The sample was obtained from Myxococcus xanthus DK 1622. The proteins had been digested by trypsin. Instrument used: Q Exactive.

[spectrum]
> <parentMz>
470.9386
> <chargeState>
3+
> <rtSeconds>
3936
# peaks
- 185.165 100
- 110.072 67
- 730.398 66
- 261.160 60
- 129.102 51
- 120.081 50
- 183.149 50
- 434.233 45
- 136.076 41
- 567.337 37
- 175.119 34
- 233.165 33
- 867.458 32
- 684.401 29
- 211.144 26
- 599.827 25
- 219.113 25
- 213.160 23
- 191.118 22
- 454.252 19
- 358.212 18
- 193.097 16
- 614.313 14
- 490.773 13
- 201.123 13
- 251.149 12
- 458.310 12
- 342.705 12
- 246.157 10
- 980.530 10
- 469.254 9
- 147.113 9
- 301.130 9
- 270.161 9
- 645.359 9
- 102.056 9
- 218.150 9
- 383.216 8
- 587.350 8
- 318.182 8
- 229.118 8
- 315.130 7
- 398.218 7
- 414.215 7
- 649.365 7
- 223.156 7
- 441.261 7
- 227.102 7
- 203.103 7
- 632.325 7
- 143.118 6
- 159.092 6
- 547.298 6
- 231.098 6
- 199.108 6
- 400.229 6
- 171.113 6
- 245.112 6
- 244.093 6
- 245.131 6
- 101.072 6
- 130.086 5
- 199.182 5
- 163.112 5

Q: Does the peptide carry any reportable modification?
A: No reportable modification.

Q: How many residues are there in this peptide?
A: Its length is 12 residues.

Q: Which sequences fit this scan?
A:
1. LVAFLHYLAHAR | 99%

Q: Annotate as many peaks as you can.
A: 185.165 [a2]; 110.072 [immonium H]; 730.398 [y6]; 261.160 [FL internal]; 120.081 [immonium F]; 434.233 [y7 2+]; 136.076 [immonium Y]; 567.337 [y5]; 175.119 [y1]; 233.165 [FL-CO internal]; 867.458 [y7]; 599.827 [y10 2+]; 219.113 [y4-NH3 2+]; 213.160 [b2]; 454.252 [y4]; 490.773 [y8 2+]; 251.149 [LH internal]; 246.157 [y2]; 469.254 [AFLH internal]; 301.130 [HY internal]; 383.216 [y3]; 318.182 [VAF internal]; 398.218 [FLH internal]; 414.215 [LHY internal]; 649.365 [y11 2+]; 223.156 [LH-CO internal]; 143.118 [VA-CO internal]; 171.113 [VA internal]